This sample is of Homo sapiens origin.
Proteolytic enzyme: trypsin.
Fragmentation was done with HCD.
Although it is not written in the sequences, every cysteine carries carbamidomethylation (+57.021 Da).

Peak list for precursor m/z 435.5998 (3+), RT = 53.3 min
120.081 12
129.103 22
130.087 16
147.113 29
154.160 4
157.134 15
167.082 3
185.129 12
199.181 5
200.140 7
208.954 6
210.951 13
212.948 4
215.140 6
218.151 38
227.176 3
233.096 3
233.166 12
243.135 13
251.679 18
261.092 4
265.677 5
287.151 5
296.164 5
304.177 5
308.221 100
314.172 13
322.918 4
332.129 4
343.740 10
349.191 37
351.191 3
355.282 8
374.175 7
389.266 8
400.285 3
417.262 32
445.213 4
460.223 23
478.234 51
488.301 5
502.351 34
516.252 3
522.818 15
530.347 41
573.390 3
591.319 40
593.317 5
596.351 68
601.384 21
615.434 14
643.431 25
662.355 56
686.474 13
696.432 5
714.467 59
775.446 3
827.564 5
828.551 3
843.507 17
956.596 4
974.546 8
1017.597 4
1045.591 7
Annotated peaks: 147.113: y1; 218.151: y2; 349.191: y3; 478.234: y4; 591.319: y5; 296.164: y5²⁺; 662.355: y6; 775.446: y7; 522.818: y9²⁺; 596.351: y10²⁺; 417.262: b3; 530.347: b4; 265.677: b4²⁺; 643.431: b5; 714.467: b6; 956.596: b8; 129.103: y1-H2O; 130.087: y1-NH3; 200.140: y2-H2O; 460.223: y4-H2O; 233.166: a2; 389.266: a3; 502.351: a4; 615.434: a5; 686.474: a6; 157.134: int(IA-CO); 185.129: int(IA); 199.181: int(LI-CO); 215.140: int(LE-CO); 227.176: int(LI); 233.096: int(EM-CO); 243.135: int(LE); 261.092: int(EM); 304.177: int(FR); 314.172: int(ALE); 332.129: int(EMA); 374.175: int(LEM); 445.213: int(ALEM); 120.081: imm(F)
Leading candidate: LFRLIALEMAK (confidence 99%)
Calculated mass: 1303.7686 Da
Explained intensity: 74%
Cleavages seen: 10 of 10
Protein match: Ethanolamine kinase 2 (ETNK2, Q9NVF9)
Observed mass: 1303.778 Da
Residues whose order the peaks leave open: none